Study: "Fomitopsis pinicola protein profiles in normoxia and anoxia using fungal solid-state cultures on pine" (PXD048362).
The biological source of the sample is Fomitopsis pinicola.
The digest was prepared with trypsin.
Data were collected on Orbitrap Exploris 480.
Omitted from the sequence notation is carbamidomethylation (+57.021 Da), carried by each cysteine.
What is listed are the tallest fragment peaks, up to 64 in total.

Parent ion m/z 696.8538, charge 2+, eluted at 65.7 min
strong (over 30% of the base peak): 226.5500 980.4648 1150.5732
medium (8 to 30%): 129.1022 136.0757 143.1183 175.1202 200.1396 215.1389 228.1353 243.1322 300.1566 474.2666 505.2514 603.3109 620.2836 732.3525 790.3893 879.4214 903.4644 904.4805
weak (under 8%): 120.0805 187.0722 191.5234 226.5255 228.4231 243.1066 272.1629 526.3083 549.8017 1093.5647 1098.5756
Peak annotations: 175.1202 y1 +R | 474.2666 y4 +AVE | 603.3109 y5 +E | 732.3525 y6 +E | 879.4214 y7 +F | 980.4648 y8 +T | 1093.5647 y9 +L | 1150.5732 y10 +G | 243.1322 b2 +LE | 300.1566 b3 +G | 790.3893 b7 | 215.1389 a2 | 272.1629 a3 | 187.0722 internal-EG | 120.0805 Imm-F
Putative IDs:
- LEGLTFEEAVER, 0.99
Modifications: none; Molecular formula: C61H97N15O22; Explained intensity: 53%; Bonds covered: 8 of 11; Precursor neutral mass: 1391.693 Da; Residues whose order the peaks leave open: L1-E2, A9-E11